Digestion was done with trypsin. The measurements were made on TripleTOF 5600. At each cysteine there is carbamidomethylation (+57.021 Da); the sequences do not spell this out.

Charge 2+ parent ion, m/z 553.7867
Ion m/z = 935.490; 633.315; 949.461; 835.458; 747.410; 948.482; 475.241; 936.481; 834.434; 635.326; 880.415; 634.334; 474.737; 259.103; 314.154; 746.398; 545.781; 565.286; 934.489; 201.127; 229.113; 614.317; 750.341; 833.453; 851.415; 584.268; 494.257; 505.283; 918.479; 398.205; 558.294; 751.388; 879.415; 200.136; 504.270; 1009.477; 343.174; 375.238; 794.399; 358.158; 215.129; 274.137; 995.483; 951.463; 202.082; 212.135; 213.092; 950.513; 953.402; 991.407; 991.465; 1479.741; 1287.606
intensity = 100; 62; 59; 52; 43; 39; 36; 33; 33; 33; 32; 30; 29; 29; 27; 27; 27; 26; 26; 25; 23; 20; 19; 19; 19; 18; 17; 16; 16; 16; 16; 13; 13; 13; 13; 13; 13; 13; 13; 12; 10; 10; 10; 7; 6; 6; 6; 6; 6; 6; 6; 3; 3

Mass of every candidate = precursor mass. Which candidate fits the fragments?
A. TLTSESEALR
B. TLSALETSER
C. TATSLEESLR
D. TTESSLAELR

Answer: C
The matched b and y ions number 0 for A, 0 for B, 7 for C and 0 for D.

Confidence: 99%
Peak identities: y3 (375.238), y4 (504.270), y5 (633.315), y6 (746.398), y7 (833.453), y8 (934.489), b3 (274.137), y9-H2O^2 (494.257)